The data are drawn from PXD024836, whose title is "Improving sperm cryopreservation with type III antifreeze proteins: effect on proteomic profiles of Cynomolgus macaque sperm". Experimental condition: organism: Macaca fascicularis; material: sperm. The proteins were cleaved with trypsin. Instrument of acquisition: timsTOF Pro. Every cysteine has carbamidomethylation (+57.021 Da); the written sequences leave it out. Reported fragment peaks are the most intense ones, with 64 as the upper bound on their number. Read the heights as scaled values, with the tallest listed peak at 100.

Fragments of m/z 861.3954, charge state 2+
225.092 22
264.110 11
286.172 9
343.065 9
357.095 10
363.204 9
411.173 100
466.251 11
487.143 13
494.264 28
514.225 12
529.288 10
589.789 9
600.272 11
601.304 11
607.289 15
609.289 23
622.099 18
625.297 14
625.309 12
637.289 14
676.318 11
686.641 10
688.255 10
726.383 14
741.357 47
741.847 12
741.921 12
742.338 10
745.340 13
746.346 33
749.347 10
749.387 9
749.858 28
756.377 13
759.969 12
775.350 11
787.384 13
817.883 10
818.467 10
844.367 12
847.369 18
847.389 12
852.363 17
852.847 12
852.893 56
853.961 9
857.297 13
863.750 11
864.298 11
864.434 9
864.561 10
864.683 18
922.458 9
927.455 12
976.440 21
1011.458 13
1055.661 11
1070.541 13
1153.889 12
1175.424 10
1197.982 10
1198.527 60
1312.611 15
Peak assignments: y5 at 494.264; y6 +D at 609.289; y7 +H at 746.346; y8 +T at 847.389; y11 +TSY at 1198.527; y13^2 +WL at 749.347; y14^2 +H at 817.883; b3 +SHW at 411.173; b5 +LT at 625.309; b8 +SYT at 976.440; b5-18 at 607.289; precursor-17^2 at 852.893
Proposed peptide: SHWLTSYTHDFTGLG
Assignment confidence: 99%
Mods: none
Mass error: -4.8 ppm
Share of listed intensity explained: 36%
Bonds covered: 9 of 14
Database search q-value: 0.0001
Neutral mass: 1720.776 Da
Stretches of unproven order: S6-Y7, F11-G15